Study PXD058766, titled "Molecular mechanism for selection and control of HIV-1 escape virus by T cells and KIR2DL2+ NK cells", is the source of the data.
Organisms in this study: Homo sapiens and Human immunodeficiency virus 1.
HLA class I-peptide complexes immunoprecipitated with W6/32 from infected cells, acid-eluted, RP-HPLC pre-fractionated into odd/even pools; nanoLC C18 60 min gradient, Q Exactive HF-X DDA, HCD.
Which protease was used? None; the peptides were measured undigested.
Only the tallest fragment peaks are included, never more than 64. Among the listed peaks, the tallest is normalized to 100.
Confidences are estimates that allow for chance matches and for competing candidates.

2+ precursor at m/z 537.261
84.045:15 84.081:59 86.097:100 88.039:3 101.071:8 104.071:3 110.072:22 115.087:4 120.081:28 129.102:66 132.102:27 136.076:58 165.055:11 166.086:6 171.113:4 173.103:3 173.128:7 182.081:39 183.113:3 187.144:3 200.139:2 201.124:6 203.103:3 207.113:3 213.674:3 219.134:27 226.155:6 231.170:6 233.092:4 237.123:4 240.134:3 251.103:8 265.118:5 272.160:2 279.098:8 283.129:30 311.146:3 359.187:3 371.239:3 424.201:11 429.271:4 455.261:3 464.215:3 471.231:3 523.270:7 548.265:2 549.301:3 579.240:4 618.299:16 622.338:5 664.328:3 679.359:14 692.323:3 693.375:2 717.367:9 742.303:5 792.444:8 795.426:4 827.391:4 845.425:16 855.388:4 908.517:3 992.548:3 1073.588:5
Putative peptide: YDGKDYISL (near certain)
Modifications: none | Share of listed intensity explained: 43% | Protein match: HLA class I histocompatibility antigen, alpha chain F (HLA-F, P30511) | Residues: 139-147 | Protein's organism: Homo sapiens | Residues the ladder does not order: Y1-D2, G3-K4
Annotated peaks:
immonium K-NH3 84.081
immonium L/I 86.097
immonium D 88.039
y1 132.102
immonium Y 136.076
y2-H2O 201.124
y2 219.134
a2 251.103
b2 279.098
b4 464.215
b5 579.240
b6 742.303
y7 795.426
a7 827.391
b7 855.388